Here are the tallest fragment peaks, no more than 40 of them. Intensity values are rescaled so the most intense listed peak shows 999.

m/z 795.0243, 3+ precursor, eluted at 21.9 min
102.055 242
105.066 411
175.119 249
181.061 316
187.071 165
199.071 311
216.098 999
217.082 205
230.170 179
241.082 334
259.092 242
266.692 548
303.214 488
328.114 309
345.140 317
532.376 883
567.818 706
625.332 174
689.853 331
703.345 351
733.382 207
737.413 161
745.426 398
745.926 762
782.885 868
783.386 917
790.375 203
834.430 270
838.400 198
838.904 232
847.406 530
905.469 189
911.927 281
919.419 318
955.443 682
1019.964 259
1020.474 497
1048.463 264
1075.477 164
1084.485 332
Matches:
1. SQEESEEGEEDATSEVDK[TMT6plex]R [confident]
Formula: C91[13C]4H152N25[15N]O45; Calculated mass: 2382.0509 Da; Intensity explained: 72%; Bond coverage: 11 of 18; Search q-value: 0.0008; Protein: Secretogranin-1 (CHGB, P05060); Species: Homo sapiens; Precursor neutral mass: 2382.051 Da; Order not shown by the fragments: S1-Q2, G8-E9, A12-D17
Fragment ions: y1+ (175.119), y2+ (532.376), y2++ (266.692), y8++ (567.818), y9++ (625.332), y10++ (689.853), y12++ (782.885), y13++ (847.406), y14++ (911.927), y15++ (955.443), y16++ (1019.964), y17++ (1084.485), b2+ (216.098), b3+ (345.140), y13-H2O++ (838.400), y17-H2O++ (1075.477), b2-NH3+ (199.071), b3-NH3+ (328.114), int EG (187.071), int ES (217.082), int EE-H2O (241.082), int EE (259.092), Imm-E (102.055), tag ion (230.170), y12++ M+1 (783.386), y13-H2O++ M+1 (838.904), y16++ M+1 (1020.474)

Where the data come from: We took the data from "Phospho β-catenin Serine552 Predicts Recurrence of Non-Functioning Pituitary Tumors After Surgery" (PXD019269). The sample derives from Homo sapiens. Sample conditions: material: pituitary tumour tissue; clinical group: non-functioning pituitary tumour; extract: TiO2 phosphopeptide enrichment; tmt channels: non-invasive/non-recurrent (126), invasive (127, 129), recurrent (130); fraction: bRPLC fraction 5. The digest was prepared with trypsin. Note that the data were acquired on LTQ Orbitrap with HCD fragmentation.